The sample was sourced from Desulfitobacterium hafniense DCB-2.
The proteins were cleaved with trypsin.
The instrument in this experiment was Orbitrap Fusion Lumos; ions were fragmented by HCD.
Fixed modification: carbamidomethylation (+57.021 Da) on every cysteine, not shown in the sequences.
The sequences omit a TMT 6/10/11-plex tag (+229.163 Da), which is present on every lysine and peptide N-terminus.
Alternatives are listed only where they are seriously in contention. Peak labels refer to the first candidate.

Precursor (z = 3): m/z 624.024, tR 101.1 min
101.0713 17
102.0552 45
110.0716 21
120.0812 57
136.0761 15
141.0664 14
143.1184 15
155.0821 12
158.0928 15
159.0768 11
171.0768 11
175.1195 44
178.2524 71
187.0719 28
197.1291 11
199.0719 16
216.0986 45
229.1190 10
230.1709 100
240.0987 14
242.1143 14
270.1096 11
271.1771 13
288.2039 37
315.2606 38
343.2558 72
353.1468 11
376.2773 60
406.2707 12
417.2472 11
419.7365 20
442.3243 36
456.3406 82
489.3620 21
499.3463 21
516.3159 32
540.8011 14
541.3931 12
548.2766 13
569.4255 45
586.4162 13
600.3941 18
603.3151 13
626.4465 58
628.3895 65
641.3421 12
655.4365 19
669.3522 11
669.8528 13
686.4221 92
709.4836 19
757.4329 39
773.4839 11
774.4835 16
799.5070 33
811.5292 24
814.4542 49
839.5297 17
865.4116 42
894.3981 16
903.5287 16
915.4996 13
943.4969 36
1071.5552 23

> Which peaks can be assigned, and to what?
imm(Q) = 101.0713; imm(E) = 102.0552; y1-NH3 = 158.0928; y1 = 175.1195; whole tag = 230.1709; y2-NH3 = 271.1771; y2 = 288.2039; a1 = 315.2606; b1 = 343.2558; y3 = 417.2472; b2 = 442.3243; b3 = 499.3463; y4 = 516.3159; a4 = 600.3941; b4 = 628.3895; y6 = 686.4221; b5 = 757.4329; y7 = 799.5070; b6 = 814.4542; a7 = 915.4996; b7 = 943.4969; b8 = 1071.5552

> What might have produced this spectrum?
LVGEEGEQLGIVQ[+0.9840]LR - 99%